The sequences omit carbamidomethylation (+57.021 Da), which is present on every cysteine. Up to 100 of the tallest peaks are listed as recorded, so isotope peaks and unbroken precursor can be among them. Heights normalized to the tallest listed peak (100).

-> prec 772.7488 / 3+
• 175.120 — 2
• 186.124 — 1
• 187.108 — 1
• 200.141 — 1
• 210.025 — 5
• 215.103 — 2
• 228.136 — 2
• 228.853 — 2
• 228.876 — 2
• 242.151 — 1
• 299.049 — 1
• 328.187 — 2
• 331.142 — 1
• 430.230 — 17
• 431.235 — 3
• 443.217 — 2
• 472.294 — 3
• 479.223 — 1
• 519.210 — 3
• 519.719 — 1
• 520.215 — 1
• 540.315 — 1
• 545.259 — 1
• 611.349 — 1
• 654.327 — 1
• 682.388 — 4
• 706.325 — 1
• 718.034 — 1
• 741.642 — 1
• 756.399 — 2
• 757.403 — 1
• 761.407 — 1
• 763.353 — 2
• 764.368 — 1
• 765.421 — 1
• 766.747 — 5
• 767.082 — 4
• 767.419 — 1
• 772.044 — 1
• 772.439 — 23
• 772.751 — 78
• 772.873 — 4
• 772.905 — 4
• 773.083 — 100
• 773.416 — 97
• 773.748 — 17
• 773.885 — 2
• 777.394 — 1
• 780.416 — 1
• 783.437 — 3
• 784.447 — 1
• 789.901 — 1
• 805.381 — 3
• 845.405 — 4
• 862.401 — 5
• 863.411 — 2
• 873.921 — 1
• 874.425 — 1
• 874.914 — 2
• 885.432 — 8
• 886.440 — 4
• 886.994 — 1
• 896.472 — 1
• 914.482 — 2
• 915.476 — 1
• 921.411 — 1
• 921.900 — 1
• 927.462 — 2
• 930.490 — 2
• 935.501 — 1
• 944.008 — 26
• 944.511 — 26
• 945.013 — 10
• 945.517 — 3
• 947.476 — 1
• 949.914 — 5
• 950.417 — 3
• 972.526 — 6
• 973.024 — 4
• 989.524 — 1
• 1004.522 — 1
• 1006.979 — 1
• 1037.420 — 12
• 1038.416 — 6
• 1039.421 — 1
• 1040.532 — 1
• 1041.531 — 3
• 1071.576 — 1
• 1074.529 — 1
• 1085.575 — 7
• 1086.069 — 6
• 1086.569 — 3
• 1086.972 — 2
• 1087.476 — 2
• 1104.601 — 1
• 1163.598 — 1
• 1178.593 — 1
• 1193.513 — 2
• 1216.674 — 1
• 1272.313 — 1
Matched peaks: y3++ (187.108) | y4 (430.230) | y5 (545.259) | y10 (1163.598) | y17++ (930.490) | b2 (242.151) | b9 (927.462) | b10 (1040.532) | b14++ (780.416) | b17++ (944.008) | b18++ (972.526) | b20++ (1085.575) | y8-NH3 (896.472) | b17-NH3++ (935.501) | precursor-H2O+++ (766.747) | precursor+++ (772.751) | int VLD (328.187) | y4 isotope (431.235) | precursor-H2O+++ isotope (767.082) | precursor-H2O+++ 2nd isotope (767.419) | precursor+++ isotope (773.083) | precursor+++ 2nd isotope (773.416) | precursor+++ 3rd isotope (773.748) | b17++ isotope (944.511) | b17++ 2nd isotope (945.013) | b17++ 3rd isotope (945.517) | b18++ isotope (973.024) | b20++ isotope (1086.069) | b20++ 2nd isotope (1086.569)
Candidate: LQTNRDGAAILSYRVLDGPEK, confident
Modified residues: none; Error: +0.5 ppm; Backbone bonds with an ion: 10 of 20; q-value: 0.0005; Protein: Nuclear pore membrane glycoprotein 210 (Nup210, Q9QY81); Position in protein: 1308-1328; Species: Mus musculus

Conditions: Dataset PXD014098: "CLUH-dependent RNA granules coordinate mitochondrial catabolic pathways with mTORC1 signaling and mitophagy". The sample originates from Mus musculus. Sample conditions: material: primary hepatocytes; genotype: liver-specific Cluh knockout. Protein digestion was performed with trypsin. How were the spectra acquired? On Q Exactive, using HCD.